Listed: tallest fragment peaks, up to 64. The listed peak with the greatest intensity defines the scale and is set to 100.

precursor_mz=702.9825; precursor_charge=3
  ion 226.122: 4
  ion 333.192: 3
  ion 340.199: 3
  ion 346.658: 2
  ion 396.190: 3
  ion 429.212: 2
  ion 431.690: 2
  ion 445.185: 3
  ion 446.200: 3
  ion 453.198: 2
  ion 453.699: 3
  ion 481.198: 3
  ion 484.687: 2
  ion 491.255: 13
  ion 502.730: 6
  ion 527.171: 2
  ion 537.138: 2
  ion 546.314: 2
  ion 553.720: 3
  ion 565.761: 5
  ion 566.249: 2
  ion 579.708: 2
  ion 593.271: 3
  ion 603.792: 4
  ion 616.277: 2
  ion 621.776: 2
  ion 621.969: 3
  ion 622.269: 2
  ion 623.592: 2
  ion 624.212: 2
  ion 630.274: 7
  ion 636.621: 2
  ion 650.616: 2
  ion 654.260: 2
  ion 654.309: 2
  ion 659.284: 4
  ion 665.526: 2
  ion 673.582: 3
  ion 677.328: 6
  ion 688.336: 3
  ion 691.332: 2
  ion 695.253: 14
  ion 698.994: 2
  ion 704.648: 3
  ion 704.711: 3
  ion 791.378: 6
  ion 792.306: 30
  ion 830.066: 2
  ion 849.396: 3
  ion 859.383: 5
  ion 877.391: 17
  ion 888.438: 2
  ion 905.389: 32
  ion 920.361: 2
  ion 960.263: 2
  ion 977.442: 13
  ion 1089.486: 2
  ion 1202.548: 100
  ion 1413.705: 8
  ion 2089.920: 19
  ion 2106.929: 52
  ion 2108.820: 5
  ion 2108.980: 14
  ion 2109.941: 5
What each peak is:
ion	m/z
y4	491.26
y5	677.33
y6	791.38
y6^2	396.19
y8	977.44
y10	1202.55
b5	527.17
b6	624.21
b7	695.25
b8	792.31
b9	905.39
b9^2	453.20
b11^2	565.76
b12^2	630.27
b16^2	859.38
y10-NH3^2	593.27
a9	877.39
prec	2106.93
Peptide call: GC[+57.0215]N[+0.9840]HGPAPIPQEGNWTQSR
Chance of being right: 85%
Lower-ranked matches: n/a
Modifications: carbamidomethylation on C2 and deamidation on N3; Calculated mass: 2105.9337 Da; Precursor error: -3.8 ppm; Share of listed intensity explained: 67%; Bond coverage: 11 of 18; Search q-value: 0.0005; Measured neutral mass: 2105.926 Da

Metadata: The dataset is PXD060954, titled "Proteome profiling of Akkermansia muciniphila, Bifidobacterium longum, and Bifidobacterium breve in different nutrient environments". organism=Akkermansia muciniphila ATCC BAA-835. The proteins were cleaved with trypsin. The mass spectrometer used for acquisition was timsTOF Pro.